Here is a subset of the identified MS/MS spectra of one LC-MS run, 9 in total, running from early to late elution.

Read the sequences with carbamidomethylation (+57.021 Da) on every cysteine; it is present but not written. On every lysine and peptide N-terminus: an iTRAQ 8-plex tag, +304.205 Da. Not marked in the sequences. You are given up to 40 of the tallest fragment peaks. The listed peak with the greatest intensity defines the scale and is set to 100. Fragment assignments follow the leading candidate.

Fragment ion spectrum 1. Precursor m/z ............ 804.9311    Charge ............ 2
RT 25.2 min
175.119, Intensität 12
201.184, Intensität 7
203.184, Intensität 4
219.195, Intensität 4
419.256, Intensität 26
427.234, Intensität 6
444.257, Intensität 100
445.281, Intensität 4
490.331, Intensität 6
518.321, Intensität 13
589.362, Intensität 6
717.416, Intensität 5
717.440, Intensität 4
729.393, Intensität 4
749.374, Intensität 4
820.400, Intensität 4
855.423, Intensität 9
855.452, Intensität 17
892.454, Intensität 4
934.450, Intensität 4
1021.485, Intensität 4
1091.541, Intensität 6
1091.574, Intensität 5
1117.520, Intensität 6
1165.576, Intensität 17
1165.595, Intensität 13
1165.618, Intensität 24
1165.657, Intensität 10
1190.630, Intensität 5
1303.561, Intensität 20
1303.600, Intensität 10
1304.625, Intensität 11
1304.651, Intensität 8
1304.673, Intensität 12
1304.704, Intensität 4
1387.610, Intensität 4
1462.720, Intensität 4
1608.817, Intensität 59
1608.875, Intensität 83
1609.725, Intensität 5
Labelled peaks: y1 (175.119) | y4 (444.257) | y7 (729.393) | y8 (892.454) | y10 (1091.541) | y11 (1190.630) | b1 (419.256) | b2 (518.321) | b3 (589.362) | b4 (717.416) | b8 (1165.618) | y4-17 (427.234) | a2 (490.331) | precursor (1608.875)
Likeliest peptide: NVAQYGLDPATR (prob. 99%)
Monoisotopic mass: 1607.8574 Da
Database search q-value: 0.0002
Precursor neutral mass: 1607.848 Da
Order not fixed by the main ion series: G6-D8, P9-T11

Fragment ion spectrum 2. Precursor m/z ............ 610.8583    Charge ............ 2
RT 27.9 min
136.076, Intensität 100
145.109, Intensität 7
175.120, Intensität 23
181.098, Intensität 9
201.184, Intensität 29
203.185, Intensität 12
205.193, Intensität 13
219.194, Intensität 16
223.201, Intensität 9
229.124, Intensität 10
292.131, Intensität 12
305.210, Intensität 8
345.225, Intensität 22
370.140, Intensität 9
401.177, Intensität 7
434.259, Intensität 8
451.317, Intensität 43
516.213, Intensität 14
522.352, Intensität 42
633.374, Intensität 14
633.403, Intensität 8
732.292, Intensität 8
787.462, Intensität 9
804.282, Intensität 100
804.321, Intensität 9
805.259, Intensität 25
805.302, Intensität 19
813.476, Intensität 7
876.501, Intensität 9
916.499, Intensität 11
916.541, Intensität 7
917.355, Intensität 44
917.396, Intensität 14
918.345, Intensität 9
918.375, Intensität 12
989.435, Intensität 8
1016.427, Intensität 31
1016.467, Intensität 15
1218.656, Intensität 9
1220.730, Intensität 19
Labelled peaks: y1 (175.120) | y3 (345.225) | y7 (787.462) | b1 (434.259) | b5 (876.501)
Likeliest peptide: ETLIDVAR (prob. 90%)
Monoisotopic mass: 1219.7079 Da
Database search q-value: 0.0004
Precursor neutral mass: 1219.702 Da
Order not fixed by the main ion series: T2-D5, V6-A7

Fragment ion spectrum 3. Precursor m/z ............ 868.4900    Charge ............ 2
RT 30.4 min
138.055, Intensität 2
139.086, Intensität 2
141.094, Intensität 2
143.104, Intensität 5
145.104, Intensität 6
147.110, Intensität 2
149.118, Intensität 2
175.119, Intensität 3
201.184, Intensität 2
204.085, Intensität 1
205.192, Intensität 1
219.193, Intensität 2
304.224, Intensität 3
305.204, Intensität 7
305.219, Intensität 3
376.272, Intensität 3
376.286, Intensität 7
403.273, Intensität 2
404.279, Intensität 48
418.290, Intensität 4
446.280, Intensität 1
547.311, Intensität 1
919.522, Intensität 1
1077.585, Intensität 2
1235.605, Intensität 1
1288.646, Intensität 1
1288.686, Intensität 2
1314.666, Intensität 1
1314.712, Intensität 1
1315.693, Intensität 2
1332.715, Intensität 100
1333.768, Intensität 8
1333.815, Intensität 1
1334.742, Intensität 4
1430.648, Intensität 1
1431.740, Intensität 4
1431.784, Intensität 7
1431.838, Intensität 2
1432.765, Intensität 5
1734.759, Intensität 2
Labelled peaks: y1 (175.119) | y4 (446.280) | y5 (547.311) | y9 (919.522) | y11 (1077.585) | y14 (1332.715) | b1 (404.279) | y14-18 (1314.712) | y14-17 (1315.693) | a1 (376.286)
Likeliest peptide: VPGTSASATLTGLTR (prob. 90%)
Monoisotopic mass: 1734.9783 Da
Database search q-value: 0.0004
Precursor neutral mass: 1734.965 Da
Order not fixed by the main ion series: P2-T4, S5-A6, S7-L10, G12-T14

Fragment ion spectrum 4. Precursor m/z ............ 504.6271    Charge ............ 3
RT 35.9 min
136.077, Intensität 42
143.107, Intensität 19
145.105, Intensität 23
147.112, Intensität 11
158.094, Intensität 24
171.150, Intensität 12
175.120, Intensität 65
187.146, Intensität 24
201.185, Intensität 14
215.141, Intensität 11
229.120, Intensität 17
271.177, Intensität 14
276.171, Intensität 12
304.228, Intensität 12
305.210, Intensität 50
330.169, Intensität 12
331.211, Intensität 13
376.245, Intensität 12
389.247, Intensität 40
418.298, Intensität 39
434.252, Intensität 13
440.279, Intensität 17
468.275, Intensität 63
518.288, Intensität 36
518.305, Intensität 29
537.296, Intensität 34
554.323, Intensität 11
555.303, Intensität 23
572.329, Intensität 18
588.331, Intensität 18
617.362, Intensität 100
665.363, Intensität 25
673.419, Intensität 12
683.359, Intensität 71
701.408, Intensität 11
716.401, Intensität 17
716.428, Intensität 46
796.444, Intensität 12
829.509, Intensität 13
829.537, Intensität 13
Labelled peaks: y1 (175.120) | y3 (389.247) | y4 (518.288) | y5 (617.362) | y6 (716.428) | y7 (829.509) | b1 (468.275) | b2 (555.303) | b3 (683.359) | b4 (796.444) | y1-17 (158.094) | y2-17 (271.177) | b2-18 (537.296) | b3-18 (665.363) | a1 (440.279) | immonium Y (136.077) | intact tag (305.210)
Likeliest peptide: YSQLVVETIR (prob. 99%)
Monoisotopic mass: 1510.8662 Da
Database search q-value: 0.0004
Precursor neutral mass: 1510.859 Da
Order not fixed by the main ion series: T8-I9

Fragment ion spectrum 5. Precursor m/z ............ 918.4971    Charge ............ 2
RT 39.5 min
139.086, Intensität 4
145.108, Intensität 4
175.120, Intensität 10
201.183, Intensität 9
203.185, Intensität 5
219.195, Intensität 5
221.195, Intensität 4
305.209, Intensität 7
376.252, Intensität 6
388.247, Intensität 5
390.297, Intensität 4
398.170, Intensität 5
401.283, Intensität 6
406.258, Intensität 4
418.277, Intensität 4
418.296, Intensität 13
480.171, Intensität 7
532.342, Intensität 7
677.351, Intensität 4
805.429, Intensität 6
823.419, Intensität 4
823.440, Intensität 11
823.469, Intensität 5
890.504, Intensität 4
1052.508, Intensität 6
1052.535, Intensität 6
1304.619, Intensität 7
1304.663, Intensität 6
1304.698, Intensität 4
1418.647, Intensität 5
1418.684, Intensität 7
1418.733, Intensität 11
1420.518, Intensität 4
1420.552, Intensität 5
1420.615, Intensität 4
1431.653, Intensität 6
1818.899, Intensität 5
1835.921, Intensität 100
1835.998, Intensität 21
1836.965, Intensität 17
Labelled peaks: y1 (175.120) | y11 (1304.663) | y12 (1418.684) | b1 (418.296) | b2 (532.342) | a1 (390.297) | precursor (1835.998)
Likeliest peptide: INPVEFNPEFVAR (prob. 90%)
Monoisotopic mass: 1834.9884 Da
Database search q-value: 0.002
Precursor neutral mass: 1834.980 Da
Order not fixed by the main ion series: P3-A12

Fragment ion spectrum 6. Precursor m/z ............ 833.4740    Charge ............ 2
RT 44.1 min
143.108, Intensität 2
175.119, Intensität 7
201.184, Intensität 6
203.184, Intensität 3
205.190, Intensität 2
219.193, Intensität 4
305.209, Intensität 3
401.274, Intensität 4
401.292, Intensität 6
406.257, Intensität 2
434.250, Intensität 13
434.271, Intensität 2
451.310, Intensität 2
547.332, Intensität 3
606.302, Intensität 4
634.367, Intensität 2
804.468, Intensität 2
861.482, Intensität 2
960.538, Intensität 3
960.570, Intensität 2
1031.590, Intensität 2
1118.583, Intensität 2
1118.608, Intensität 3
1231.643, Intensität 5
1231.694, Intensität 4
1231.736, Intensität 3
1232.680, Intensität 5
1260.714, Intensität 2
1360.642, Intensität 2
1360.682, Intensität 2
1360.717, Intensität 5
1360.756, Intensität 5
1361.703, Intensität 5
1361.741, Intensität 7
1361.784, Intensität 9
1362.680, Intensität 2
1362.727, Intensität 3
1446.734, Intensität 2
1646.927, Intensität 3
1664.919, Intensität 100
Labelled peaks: y1 (175.119) | y3 (401.292) | y7 (861.482) | y8 (960.538) | y9 (1031.590) | y10 (1118.608) | y11 (1231.694) | b1 (434.250) | b2 (547.332) | b3 (634.367) | b5 (804.468) | a1 (406.257) | intact tag (305.209)
Likeliest peptide: ELSAVTFPDIIR selected as M+1 (prob. 90%)
Monoisotopic mass: 1663.9452 Da
Precursor neutral mass: 1664.933 Da (M+1 peak)
Order not fixed by the main ion series: T6-D9

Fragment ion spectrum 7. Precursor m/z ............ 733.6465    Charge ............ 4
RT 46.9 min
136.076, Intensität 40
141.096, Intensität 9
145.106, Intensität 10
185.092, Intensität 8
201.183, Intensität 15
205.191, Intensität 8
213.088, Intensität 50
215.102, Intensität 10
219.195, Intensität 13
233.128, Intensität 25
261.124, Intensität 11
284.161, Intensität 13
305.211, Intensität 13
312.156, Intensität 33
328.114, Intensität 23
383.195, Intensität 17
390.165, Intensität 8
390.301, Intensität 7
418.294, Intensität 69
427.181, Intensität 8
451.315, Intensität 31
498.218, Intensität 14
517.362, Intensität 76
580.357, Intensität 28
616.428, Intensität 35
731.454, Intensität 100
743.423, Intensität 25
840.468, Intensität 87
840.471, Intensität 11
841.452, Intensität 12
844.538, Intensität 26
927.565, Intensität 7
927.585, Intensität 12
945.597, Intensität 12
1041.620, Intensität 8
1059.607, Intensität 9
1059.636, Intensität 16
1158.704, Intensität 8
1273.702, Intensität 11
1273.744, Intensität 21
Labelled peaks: y1 (451.315) | y2 (580.357) | y3 (743.423) | y4 (840.471) | b1 (418.294) | b2 (517.362) | b3 (616.428) | b4 (731.454) | b5 (844.538) | b6 (945.597) | b7 (1059.636) | b8 (1158.704) | b6-18 (927.585) | b7-18 (1041.620) | a1 (390.301) | internal DP-28 (185.092) | internal DP (213.088) | internal VD (215.102) | internal PY-28 (233.128) | internal PY (261.124) | internal VDP (312.156) | internal DPD (328.114) | internal PYE (390.165) | internal VDPD (427.181) | immonium Y (136.076) | intact tag (305.211)
Likeliest peptide: LVVDLTNVDPDVAYSSVPYEK (prob. 99%)
Monoisotopic mass: 2930.5738 Da
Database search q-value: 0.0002
Precursor neutral mass: 2930.557 Da
Order not fixed by the main ion series: D9-V17

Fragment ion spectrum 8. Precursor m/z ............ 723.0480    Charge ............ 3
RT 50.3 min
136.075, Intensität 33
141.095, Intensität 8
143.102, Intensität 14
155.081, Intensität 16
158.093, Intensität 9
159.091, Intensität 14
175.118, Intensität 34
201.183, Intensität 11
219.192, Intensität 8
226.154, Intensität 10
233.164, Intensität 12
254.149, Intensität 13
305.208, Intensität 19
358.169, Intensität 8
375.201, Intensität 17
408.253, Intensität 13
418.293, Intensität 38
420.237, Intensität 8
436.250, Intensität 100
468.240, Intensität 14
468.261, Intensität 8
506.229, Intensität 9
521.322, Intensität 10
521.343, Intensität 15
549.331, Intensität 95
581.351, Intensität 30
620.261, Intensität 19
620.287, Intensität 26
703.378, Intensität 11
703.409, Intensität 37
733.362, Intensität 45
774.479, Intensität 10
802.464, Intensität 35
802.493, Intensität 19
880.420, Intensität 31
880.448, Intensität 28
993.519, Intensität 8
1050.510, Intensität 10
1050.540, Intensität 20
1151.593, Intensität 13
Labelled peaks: y1 (175.118) | y3 (375.201) | y4 (506.229) | y5 (620.287) | y6 (733.362) | y7 (880.448) | y8 (993.519) | y9 (1050.540) | y10 (1151.593) | b1 (436.250) | b2 (549.331) | b4 (703.409) | b5 (802.493) | y1-17 (158.093) | y3-17 (358.169) | a1 (408.253) | a2 (521.343) | internal PG (155.081) | internal PGV (254.149)
Likeliest peptide: MIPGVVDTGLFINMAER (prob. 90%)
Monoisotopic mass: 2166.1484 Da
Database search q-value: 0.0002
Precursor neutral mass: 2166.122 Da
Order not fixed by the main ion series: P3-G4, V6-D7, A15-E16

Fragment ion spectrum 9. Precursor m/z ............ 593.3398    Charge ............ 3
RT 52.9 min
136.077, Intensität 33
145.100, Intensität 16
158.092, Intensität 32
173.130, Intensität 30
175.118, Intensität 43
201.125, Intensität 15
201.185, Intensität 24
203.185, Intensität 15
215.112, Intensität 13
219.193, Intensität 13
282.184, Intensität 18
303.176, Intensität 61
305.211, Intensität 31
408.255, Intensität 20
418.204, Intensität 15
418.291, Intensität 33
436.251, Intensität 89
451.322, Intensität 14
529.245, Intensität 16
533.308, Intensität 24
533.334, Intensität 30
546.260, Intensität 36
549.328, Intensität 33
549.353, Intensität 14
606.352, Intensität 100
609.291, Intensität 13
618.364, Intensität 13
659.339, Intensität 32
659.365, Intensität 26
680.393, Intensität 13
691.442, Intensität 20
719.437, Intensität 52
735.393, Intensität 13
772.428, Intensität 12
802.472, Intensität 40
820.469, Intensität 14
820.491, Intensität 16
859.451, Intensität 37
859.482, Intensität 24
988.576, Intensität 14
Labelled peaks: y1 (175.118) | y3 (303.176) | y4 (418.204) | y5 (546.260) | y6 (659.339) | y7 (772.428) | y8 (859.451) | b1 (436.251) | b2 (549.328) | b3 (606.352) | b4 (719.437) | b5 (820.491) | y1-17 (158.092) | y2-17 (215.112) | y5-17 (529.245) | b5-18 (802.472) | b7-18 (988.576) | a1 (408.255) | a4 (691.442) | intact tag (305.211)
Likeliest peptide: MLGLTVSLIQDAGR (prob. 99%)
Monoisotopic mass: 1777.0075 Da
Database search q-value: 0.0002
Precursor neutral mass: 1776.998 Da
Order not fixed by the main ion series: A12-G13

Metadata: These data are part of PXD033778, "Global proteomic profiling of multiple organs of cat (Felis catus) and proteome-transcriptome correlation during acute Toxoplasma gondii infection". Organism(s): Felis catus. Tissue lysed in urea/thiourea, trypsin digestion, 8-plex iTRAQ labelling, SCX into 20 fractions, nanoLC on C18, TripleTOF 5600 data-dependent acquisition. Sample conditions: time: 7 days post-infection. The digestion used trypsin. Acquisition was done on TripleTOF 5600.